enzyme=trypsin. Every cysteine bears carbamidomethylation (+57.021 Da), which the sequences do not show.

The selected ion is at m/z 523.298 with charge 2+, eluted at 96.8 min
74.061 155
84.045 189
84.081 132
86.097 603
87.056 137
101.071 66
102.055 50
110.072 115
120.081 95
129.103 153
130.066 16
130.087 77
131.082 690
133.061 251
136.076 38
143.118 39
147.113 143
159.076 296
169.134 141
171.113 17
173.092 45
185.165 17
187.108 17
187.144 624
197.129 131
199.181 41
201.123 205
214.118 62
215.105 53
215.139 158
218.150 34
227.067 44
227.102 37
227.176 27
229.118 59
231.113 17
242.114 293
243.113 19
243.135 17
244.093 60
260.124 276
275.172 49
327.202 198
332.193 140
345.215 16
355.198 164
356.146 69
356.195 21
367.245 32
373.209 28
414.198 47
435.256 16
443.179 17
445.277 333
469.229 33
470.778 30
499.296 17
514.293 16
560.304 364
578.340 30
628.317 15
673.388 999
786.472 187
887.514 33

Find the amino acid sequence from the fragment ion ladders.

The neutral mass is 1044.581 Da for the 2+ precursor at m/z 523.298.

The y ions, taken from the C-terminus, build up from water plus a proton (19.018):
y1 147.113: +128.095 = K
y2 218.150: +71.037 = A
y3 275.172: +57.022 = G
y4 332.193: +57.021 = G
y5 445.277: +113.084 = L/I
y6 560.304: +115.027 = D
y7 673.388: +113.084 = L/I
y8 786.472: +113.084 = L/I
y9 887.514: +101.042 = T
Taking the last y ion from MH+ leaves 158.07 = possibly A + S, or G + T

Starting from a proton (1.007), the b series reads from the N-terminus:
b2 159.076: +158.069 = possibly A + S, or G + T
b3 260.124: +101.048 = T
b4 373.209: +113.085 = L/I

Partial sequence: {158.069}TLLDLGGAK. Read L as L or I.

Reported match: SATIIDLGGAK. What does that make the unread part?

SA accounts for the 158.069 gap (calc. 158.069).
Peptide mass: 1044.582 Da (calculated).

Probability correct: 0.99
Fragment assignments: y7 = 673.388 | a2 = 131.082 | int(TI-CO) = 187.144 | imm. L/I = 86.097 | y6 = 560.304 | y5 = 445.277 | b2 = 159.076 | b3-H2O = 242.114 | b3 = 260.124 | y2-NH3 = 201.123 | y8 = 786.472 | b4-H2O = 355.198 | int(TI) = 215.139 | imm. T = 74.061 | y1-H2O = 129.103 | y1 = 147.113 | y4 = 332.193 | imm. K-NH3 = 84.081 | int(TI-H2O) = 197.129 | y1-NH3 = 130.087 | int(ID) = 229.118 | y3 = 275.172 | int(AT) = 173.092 | int(II-CO) = 199.181 | int(LG-CO) = 143.118 | y2 = 218.150 | y9 = 887.514 | y10-H2O^2 = 470.778 | b4 = 373.209 | int(II) = 227.176 | int(LG) = 171.113 | precursor-H2O^2 = 514.293 | a4 = 345.215 | y9-H2O^2 = 435.256